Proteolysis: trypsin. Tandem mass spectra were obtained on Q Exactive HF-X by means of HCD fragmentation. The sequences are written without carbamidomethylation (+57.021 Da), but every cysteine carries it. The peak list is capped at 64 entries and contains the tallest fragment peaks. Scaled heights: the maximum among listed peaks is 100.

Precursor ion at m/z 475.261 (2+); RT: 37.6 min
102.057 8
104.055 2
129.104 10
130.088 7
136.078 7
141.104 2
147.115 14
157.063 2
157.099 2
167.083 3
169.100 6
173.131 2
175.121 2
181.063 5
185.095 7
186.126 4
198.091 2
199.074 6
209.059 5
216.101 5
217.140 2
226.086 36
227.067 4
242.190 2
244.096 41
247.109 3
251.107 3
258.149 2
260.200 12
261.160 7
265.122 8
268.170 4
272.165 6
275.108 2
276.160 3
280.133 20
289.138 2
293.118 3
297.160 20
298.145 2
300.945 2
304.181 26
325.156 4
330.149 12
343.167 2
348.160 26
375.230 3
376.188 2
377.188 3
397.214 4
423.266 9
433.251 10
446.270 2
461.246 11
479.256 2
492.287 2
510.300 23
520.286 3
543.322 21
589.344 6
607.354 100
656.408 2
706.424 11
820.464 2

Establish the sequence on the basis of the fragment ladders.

Given a precursor m/z of 475.261 and a charge of 2+, the neutral mass equals 948.507 Da.

y-ion series, C-terminus onward, starting at 19.018 (water plus a proton):
y1 147.115: +128.097 = K
y2 260.200: +113.085 = L/I
y3 423.266: +163.066 = Y
y4 510.300: +87.034 = S
y5 607.354: +97.054 = P
y6 706.424: +99.070 = V
y7 820.464: +114.040 = N
The whole peptide (MH+) lies 129.05 above the last y ion, matching E

b ions, from the N-terminus, starting at a proton (1.007):
b2 244.096: +243.089 = maybe D + Q, or E + N, or G + W; order not shown
b3 343.167: +99.071 = V

Answer: the peptide is ENVPSYLK, with calculated mass 948.492 Da. Caveat: nothing in these steps tells L from I.

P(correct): 99%
Ions assigned: 102.057: a1+ | 129.104: y1-H2O+ | 130.088: y1-NH3+ | 136.078: imm. Y | 147.115: y1+ | 157.099: internal PS-CO | 167.083: internal PS-H2O | 185.095: internal PS | 216.101: a2+ | 226.086: b2-H2O+ | 227.067: b2-NH3+ | 242.190: y2-H2O+ | 244.096: b2+ | 251.107: internal SY | 260.200: y2+ | 304.181: y5++ | 325.156: b3-H2O+ | 330.149: internal PSY-H2O | 343.167: b3+ | 348.160: internal PSY | 423.266: y3+ | 461.246: internal PSYL | 492.287: y4-H2O+ | 510.300: y4+ | 589.344: y5-H2O+ | 607.354: y5+ | 706.424: y6+ | 820.464: y7+